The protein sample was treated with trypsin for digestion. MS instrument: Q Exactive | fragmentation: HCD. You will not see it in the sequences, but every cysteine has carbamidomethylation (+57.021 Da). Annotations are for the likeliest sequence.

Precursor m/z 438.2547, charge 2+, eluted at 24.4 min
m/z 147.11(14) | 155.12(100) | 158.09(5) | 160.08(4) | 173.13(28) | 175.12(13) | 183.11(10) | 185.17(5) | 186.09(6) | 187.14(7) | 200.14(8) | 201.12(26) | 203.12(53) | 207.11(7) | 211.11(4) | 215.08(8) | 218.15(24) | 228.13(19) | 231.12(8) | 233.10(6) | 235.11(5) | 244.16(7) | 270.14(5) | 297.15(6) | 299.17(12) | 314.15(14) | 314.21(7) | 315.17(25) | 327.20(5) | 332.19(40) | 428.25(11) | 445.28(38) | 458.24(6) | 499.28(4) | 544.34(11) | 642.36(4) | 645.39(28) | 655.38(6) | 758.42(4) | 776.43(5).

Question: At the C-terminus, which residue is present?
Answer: K (lysine).

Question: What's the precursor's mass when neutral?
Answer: Result 874.495 Da; calc: (m/z − 1.00728) × 2.

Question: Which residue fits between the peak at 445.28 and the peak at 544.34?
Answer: Observed 99.06, residue mass 99.07, matched to valine (V).

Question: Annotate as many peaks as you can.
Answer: 147.11 -> y1 +K, 218.15 -> y2 +A, 332.19 -> y3 +N, 445.28 -> y4 +I, 544.34 -> y5 +V, 645.39 -> y6 +T, 776.43 -> y7 +M, 231.12 -> b2 +VM, 200.14 -> y2-18, 201.12 -> y2-17, 315.17 -> y3-17, 428.25 -> y4-17, 758.42 -> y7-18, 314.15 -> b3-18, 203.12 -> a2, 158.09 -> internal-NA-28, 186.09 -> internal-NA, 215.08 -> internal-MT-18, 228.13 -> internal-IN, 233.10 -> internal-MT, 299.17 -> internal-INA, 314.21 -> internal-TVI, 327.20 -> internal-VIN

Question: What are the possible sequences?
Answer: VMTVINAK 99%

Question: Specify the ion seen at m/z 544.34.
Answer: You are looking at y5 at m/z 544.34, which corresponds to the last 5 residues (VINAK), charge 1+.

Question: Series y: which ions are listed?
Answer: y1, y2, y3, y4, y5, y6 and y7.